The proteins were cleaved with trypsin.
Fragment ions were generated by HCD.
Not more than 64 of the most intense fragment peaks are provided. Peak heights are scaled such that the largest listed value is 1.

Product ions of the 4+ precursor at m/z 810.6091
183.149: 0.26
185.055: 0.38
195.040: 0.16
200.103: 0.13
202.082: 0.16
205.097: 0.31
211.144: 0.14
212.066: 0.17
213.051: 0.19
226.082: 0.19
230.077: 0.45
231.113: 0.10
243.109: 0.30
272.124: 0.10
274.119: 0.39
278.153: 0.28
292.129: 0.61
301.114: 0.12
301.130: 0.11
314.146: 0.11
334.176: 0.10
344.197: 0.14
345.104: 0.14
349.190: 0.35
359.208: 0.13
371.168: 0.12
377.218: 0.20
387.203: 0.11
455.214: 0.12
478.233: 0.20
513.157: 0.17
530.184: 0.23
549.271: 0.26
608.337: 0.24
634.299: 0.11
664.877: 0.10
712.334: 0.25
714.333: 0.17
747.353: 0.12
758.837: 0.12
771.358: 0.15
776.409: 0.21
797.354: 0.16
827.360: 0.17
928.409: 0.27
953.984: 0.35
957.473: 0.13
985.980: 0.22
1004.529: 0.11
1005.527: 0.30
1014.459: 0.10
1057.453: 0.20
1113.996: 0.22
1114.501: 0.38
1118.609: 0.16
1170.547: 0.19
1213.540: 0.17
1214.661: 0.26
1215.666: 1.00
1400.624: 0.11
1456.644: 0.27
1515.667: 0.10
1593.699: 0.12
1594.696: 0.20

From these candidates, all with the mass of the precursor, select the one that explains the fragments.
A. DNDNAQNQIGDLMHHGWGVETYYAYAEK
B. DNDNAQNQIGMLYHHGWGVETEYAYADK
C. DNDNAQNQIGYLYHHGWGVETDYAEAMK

Select C (DNDNAQNQIGYLYHHGWGVETDYAEAMK).

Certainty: 99%
Marked peaks: a2 = 202.082 | b2-H2O = 212.066 | b2-NH3 = 213.051 | b2 = 230.077 | int(AEA) = 272.124 | y2 = 278.153 | int(DNA) = 301.114 | int(GWG) = 301.130 | int(NAQ) = 314.146 | int(IGY) = 334.176 | b3 = 345.104 | y3 = 349.190 | int(QNQ) = 371.168 | y4 = 478.233 | b5-NH3 = 513.157 | b5 = 530.184 | y5 = 549.271 | y6 = 712.334 | y14^2 = 797.354 | y7 = 827.360 | y8 = 928.409 | y9 = 1057.453 | y19^2 = 1113.996 | y19^2 13C = 1114.501 | y20^2 = 1170.547 | y11 = 1213.540 | y13 = 1456.644 | y14 = 1593.699 | y14 13C = 1594.696